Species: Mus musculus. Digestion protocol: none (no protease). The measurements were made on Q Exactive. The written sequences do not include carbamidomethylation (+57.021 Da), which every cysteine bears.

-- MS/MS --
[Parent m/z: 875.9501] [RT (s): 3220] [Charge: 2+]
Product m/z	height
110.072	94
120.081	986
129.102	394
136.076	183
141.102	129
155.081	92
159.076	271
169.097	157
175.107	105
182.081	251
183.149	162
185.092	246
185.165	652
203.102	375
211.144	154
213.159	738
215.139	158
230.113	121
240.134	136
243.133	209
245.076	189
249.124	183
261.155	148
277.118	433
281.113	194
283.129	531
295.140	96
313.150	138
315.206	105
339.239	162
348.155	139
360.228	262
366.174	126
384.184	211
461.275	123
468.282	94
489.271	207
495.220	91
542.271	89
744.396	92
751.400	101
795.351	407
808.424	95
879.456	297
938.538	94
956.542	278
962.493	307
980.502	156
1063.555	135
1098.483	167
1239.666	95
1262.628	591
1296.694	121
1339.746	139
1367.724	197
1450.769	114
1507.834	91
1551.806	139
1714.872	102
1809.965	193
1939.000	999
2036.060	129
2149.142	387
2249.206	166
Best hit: LVFEPLKEPGEGATTY, 99%
Modifications: none
Precursor mass error: +1.8 ppm
Explained intensity: 55%
Bond coverage: 9 of 15
Precursor neutral mass: 1749.886 Da
Order not shown by the fragments: L1-V2, P5-E8, P9-E11
Explained peaks: Imm-F (120.08) | b2 (213.16) | a2 (185.17) | y12 (1262.63) | y2 (283.13) | int(FE) (277.12) | y8 (795.35) | int(TT) (203.10) | b8 (956.54) | b3 (360.23) | y1 (182.08) | int(TT-H2O) (185.09) | b4 (489.27) | b13 (1367.72) | Imm-Y (136.08) | int(FE-CO) (249.12) | int(PL-CO) (183.15) | int(PLK) (339.24) | int(PL) (211.14) | b15-H2O (1551.81) | a4 (461.28) | b12 (1296.69) | int(GAT) (230.11) | b14-H2O (1450.77) | int(TT-CO) (175.11) | b11 (1239.67) | int(EPLK) (468.28) | b8-H2O (938.54) | int(PG) (155.08)